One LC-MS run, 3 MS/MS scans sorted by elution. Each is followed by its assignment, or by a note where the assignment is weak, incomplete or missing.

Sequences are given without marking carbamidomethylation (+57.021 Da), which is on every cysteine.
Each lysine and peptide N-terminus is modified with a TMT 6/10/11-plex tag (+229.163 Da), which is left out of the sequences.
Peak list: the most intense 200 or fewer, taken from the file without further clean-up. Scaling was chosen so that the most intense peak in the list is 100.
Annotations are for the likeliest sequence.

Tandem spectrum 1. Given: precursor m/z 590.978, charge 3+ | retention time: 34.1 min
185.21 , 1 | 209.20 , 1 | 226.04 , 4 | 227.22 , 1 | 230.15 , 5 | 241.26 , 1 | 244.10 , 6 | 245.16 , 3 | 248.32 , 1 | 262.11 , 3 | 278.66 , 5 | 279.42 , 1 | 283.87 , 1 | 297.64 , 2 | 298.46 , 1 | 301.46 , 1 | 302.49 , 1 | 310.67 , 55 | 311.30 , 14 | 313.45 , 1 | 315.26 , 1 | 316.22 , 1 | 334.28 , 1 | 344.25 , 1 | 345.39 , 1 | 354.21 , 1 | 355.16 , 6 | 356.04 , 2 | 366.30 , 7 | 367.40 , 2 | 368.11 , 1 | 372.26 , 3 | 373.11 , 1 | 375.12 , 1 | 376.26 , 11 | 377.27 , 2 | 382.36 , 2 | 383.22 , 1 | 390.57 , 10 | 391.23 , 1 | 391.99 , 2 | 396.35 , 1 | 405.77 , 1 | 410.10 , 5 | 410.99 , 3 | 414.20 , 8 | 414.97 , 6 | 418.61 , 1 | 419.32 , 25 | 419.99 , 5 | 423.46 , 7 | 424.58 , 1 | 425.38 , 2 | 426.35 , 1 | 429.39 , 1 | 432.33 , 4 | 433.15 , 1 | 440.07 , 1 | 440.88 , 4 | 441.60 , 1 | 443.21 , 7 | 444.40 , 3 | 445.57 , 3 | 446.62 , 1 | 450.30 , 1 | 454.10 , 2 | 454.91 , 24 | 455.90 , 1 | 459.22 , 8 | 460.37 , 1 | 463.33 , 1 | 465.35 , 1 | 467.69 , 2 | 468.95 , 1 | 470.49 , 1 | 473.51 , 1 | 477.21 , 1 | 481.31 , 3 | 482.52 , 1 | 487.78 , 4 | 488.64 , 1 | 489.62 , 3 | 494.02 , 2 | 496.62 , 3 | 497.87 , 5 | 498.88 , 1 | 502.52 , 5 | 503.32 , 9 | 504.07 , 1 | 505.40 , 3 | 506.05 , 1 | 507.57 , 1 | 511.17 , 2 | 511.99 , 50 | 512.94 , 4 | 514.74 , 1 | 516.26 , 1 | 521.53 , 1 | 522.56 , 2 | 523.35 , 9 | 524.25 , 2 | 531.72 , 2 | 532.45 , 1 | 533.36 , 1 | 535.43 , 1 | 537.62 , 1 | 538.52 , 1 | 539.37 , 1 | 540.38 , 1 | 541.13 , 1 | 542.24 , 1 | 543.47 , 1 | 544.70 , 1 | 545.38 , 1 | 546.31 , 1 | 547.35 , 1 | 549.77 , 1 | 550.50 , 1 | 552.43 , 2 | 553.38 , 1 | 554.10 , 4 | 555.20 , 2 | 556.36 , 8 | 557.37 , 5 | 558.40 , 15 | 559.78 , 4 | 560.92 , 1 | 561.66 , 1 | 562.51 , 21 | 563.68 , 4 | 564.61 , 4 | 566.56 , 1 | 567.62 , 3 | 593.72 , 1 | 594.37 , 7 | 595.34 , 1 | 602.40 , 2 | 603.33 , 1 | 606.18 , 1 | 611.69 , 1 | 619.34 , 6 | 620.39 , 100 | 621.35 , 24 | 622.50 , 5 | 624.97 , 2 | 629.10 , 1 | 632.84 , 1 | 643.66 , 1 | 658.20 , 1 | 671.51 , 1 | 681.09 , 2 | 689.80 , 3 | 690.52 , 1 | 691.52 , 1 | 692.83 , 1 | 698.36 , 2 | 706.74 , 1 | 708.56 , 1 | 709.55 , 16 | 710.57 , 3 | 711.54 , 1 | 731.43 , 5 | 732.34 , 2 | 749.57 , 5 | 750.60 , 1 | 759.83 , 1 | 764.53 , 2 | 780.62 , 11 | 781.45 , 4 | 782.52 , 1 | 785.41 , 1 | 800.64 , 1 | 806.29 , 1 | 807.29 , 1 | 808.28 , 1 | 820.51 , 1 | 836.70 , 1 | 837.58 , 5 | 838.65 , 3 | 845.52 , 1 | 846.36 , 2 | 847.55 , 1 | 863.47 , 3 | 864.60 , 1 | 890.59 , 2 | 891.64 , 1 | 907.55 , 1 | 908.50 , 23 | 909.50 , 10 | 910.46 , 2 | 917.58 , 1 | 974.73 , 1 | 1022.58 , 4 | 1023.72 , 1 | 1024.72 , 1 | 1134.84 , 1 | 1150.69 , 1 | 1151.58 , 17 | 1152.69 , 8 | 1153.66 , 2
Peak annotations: 376.26 [y1 +K], 523.35 [y2 +M(ox)], 620.39 [y3 +P], 310.67 [y3²⁺], 749.57 [y4 +E], 863.47 [y5 +N], 481.31 [b2 +HN], 594.37 [b3 +L], 709.55 [b4 +D], 390.57 [b5²⁺ +A], 837.58 [b6 +G], 419.32 [b6²⁺], 908.50 [b7 +A], 454.91 [b7²⁺], 1022.58 [b8 +N], 511.99 [b8²⁺], 1151.58 [b9 +E], 698.36 [b11²⁺ +PM(ox)], 731.43 [y4-H2O], 377.27 [y1 13C], 524.25 [y2 13C], 595.34 [b3 13C], 621.35 [y3 13C], 710.57 [b4 13C], 732.34 [y4-H2O 13C], 750.60 [y4 13C], 838.65 [b6 13C], 864.60 [y5 13C], 909.50 [b7 13C], 1023.72 [b8 13C], 1152.69 [b9 13C]
Shortlist:
1. HNLDAGANEPM(ox)K	99%
PTMs: oxidation on M11 | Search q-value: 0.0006 | Observed mass: 1769.912 Da

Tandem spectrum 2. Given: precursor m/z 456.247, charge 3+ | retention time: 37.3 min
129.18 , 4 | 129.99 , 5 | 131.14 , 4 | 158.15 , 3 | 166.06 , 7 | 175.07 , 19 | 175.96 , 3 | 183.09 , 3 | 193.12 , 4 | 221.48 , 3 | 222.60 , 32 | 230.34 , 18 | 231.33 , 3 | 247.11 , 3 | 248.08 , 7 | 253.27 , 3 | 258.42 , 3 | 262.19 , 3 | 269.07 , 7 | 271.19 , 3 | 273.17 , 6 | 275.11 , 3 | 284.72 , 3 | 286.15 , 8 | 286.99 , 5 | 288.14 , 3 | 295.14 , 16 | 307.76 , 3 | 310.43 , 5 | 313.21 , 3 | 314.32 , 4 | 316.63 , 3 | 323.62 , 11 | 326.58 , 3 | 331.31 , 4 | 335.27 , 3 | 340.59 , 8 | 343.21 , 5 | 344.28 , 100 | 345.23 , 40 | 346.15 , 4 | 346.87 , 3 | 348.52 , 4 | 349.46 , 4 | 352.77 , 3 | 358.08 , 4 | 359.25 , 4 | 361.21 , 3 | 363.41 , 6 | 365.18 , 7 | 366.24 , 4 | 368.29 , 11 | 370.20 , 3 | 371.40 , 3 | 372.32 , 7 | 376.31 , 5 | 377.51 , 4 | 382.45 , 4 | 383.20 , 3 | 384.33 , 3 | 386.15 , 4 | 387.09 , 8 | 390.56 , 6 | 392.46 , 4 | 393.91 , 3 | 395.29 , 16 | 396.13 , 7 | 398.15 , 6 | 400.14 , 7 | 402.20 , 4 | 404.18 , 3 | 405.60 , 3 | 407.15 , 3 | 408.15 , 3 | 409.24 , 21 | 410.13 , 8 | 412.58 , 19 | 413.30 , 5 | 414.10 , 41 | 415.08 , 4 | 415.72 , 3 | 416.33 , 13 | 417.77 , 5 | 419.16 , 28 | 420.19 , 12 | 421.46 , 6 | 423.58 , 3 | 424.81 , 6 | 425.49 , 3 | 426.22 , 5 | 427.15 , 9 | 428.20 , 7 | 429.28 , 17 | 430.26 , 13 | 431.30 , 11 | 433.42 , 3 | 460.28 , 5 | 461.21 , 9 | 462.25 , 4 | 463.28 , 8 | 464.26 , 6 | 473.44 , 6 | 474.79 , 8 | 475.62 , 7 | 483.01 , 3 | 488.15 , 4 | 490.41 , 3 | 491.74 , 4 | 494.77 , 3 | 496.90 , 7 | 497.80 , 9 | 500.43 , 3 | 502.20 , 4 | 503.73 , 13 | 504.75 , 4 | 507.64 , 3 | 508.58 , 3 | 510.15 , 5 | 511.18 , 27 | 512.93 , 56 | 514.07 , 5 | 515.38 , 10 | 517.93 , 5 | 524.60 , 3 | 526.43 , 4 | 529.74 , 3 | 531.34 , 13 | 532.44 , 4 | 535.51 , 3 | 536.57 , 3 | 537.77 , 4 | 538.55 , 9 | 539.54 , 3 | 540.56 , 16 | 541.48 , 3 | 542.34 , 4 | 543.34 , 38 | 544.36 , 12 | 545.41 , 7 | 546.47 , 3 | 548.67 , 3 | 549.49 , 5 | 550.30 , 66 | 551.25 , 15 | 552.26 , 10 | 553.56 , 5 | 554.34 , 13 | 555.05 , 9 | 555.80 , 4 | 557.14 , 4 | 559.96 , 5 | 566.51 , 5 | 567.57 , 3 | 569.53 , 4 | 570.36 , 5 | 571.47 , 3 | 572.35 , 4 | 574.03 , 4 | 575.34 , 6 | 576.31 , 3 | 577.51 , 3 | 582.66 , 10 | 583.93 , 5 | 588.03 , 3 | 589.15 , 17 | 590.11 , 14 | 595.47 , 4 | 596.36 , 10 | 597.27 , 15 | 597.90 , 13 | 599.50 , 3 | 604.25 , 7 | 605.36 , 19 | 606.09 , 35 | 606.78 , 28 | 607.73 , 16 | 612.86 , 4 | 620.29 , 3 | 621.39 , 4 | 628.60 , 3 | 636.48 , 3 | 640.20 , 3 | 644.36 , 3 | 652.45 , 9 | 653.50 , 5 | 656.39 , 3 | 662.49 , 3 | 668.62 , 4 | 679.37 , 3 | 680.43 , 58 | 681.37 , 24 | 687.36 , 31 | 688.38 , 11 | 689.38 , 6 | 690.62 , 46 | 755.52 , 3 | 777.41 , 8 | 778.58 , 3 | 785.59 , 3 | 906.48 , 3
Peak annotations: 175.07 [y1 +R], 419.16 [y3 +MI], 550.30 [y4 +M], 687.36 [y5 +H], 344.28 [y5²⁺], 359.25 [b1 +E], 543.34 [b3 +AI], 680.43 [b4 +H], 409.24 [b5²⁺ +H], 474.79 [b6²⁺ +M], 540.56 [b7²⁺ +M], 531.34 [b7-H2O²⁺], 515.38 [a3], 544.36 [b3 13C], 551.25 [y4 13C], 681.37 [b4 13C], 688.38 [y5 13C]
Shortlist:
1. EAIHHMMIR	98%
PTMs: only the fixed ones | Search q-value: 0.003 | Observed mass: 1365.719 Da

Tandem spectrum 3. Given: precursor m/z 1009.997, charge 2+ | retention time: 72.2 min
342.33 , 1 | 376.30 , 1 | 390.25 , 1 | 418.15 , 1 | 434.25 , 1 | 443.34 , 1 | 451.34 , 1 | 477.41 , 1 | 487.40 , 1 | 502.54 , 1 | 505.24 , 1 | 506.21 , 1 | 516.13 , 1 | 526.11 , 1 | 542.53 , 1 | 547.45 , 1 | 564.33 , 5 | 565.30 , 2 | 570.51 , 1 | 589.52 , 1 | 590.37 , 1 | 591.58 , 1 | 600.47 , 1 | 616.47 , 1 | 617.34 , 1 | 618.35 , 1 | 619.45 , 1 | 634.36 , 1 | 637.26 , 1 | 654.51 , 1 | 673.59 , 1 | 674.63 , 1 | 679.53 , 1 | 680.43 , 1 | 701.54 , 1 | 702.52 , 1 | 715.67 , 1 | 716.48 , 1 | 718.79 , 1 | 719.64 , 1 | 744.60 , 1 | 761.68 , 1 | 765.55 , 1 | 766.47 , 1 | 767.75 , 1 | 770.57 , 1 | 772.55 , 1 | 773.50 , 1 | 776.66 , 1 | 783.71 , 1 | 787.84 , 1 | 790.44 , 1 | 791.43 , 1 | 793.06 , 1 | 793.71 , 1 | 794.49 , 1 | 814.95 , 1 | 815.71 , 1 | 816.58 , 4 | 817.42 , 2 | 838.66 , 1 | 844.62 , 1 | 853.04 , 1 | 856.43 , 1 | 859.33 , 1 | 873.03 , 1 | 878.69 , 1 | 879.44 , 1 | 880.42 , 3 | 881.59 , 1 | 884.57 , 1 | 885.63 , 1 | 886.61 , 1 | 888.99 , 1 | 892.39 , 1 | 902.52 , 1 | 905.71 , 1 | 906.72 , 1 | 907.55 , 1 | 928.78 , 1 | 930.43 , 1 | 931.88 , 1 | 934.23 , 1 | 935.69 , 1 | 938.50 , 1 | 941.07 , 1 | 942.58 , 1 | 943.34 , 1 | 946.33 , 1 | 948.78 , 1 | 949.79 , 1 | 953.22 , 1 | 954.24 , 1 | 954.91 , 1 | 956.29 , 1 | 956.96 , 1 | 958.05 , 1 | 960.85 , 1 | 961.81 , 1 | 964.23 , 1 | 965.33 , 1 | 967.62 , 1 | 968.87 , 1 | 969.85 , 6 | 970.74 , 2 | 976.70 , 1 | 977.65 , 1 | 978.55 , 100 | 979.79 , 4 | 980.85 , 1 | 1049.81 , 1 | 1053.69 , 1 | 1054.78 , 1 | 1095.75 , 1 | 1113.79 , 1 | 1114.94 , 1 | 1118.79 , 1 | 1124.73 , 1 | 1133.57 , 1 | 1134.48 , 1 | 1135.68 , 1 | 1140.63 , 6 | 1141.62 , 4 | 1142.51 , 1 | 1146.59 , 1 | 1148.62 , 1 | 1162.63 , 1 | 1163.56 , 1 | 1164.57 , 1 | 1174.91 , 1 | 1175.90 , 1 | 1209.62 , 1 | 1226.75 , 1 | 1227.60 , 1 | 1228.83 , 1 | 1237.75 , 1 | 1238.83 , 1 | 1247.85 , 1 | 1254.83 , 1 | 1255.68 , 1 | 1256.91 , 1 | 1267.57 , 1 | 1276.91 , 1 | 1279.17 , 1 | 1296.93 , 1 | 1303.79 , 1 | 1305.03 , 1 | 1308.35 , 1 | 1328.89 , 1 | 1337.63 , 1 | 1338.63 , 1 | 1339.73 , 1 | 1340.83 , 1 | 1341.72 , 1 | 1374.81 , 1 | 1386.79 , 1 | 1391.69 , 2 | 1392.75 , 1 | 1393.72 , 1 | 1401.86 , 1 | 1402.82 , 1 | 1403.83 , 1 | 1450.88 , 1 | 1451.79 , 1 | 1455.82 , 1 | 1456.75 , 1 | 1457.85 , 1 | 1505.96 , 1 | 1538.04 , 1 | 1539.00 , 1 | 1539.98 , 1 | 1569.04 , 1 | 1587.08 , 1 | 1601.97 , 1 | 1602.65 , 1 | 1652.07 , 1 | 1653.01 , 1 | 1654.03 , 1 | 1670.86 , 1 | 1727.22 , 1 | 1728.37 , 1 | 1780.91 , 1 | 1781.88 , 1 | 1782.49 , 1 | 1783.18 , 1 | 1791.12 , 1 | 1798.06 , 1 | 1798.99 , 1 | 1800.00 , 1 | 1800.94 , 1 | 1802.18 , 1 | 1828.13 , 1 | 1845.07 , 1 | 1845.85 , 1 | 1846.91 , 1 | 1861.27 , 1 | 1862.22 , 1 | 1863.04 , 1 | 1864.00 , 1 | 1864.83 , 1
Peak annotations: 564.33 [y4], 1140.63 [y9], 565.30 [y4 13C], 1141.62 [y9 13C]
Shortlist:
1. GMSIM(ox)NSFINDIFER	55%
2. GM(ox)SIMNSFINDIFER	5%
Observed mass: 2017.979 Da

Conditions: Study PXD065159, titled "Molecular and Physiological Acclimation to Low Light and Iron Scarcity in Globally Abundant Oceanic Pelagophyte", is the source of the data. Sample from Pelagomonas calceolata. The sample: strain: CCMP1756; material: cells; medium: Aquil synthetic seawater; mixed conditions: iron replete, deplete and resupply at high and low light, day and night, plus pooled reference; fraction: 4. Proteins were cut into peptides with trypsin. Instrument: LTQ Orbitrap Velos (fragmentation by CID). Fragment masses are of low resolution, good to about 0.5 m/z.